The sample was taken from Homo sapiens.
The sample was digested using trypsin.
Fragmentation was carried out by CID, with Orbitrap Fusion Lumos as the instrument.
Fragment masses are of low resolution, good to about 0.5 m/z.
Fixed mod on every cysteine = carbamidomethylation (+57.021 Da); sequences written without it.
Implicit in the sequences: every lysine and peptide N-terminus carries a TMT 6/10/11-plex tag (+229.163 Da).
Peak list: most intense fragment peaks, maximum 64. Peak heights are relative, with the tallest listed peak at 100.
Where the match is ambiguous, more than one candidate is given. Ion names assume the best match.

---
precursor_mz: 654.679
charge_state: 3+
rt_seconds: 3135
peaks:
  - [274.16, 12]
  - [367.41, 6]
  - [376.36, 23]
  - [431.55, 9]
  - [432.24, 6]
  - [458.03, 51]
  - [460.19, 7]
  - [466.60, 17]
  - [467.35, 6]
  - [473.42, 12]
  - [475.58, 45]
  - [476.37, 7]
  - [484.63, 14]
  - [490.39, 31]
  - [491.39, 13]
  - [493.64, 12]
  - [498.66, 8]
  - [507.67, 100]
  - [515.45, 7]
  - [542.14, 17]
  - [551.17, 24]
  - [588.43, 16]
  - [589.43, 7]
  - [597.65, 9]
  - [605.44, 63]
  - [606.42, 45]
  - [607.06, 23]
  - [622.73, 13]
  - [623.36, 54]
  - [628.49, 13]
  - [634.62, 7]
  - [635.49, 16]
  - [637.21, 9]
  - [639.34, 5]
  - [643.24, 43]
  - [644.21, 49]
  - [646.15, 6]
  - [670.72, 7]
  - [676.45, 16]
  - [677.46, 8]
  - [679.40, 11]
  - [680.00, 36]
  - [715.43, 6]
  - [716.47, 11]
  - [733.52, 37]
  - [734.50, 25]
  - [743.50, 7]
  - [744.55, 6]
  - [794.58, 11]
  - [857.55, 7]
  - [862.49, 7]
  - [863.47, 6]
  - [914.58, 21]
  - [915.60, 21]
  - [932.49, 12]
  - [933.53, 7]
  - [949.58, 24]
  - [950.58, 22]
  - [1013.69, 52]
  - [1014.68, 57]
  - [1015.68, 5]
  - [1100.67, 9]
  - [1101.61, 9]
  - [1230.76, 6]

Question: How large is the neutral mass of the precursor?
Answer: Mass (neutral) 1961.015 Da, computed as (m/z − 1.00728) × 3.

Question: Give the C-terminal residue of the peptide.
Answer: Lysine [K].

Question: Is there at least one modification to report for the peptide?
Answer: No.

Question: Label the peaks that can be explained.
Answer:
367.41 y5++
376.36 y1
458.03 b7++
473.42 y2-NH3
475.58 y7++
490.39 y2
491.39 y2 iso1
507.67 b8++
515.45 b3
542.14 b9-H2O++
551.17 b9++
588.43 y3-NH3
589.43 y3-NH3 iso1
605.44 y3
628.49 b4
644.21 b11++
676.45 y4
677.46 y4 iso1
679.40 b12++
716.47 y5-NH3
733.52 y5
743.50 b5
857.55 b6
862.49 y6
914.58 b7
932.49 y7-NH3
933.53 y7-NH3 iso1
949.58 y7
1013.69 b8
1100.67 b9

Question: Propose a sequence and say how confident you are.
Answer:
* GEVLDNGVSEGADNK, firm

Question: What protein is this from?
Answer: CASP8-associated protein 2 (CASP8AP2, Q9UKL3), residues 522 to 536.

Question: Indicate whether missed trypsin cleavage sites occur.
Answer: Count: 0.

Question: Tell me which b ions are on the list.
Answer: b3, b4, b5, b6, b7, b8, b9, b11 and b12.